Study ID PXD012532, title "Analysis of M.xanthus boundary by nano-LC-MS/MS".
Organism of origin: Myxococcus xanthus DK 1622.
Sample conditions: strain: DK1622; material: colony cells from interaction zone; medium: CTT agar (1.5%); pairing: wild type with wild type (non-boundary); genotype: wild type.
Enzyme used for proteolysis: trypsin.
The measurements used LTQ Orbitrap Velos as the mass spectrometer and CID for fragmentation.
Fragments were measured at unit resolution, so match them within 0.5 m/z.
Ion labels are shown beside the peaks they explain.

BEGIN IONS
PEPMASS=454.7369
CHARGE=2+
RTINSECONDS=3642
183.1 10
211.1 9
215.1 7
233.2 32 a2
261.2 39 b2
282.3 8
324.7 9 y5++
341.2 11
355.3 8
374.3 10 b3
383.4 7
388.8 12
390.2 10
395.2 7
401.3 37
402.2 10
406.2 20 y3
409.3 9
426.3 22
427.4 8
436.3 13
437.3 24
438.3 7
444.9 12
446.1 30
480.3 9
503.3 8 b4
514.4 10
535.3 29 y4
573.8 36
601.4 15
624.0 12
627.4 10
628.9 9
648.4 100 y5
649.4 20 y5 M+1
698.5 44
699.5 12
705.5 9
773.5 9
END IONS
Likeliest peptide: FLLEAC[Carbamidomethyl]R
Estimated probability: 85%
Modifications: carbamidomethylation on C6 | Error: +0.7 ppm | Matched intensity: 38% | Protein match: dihydroneopterin aldolase (MXAN_6878, Q1CX80) | Location: 81-87 | Neutral mass: 907.459 Da | Order not shown by the fragments: F1-L2, A5-R7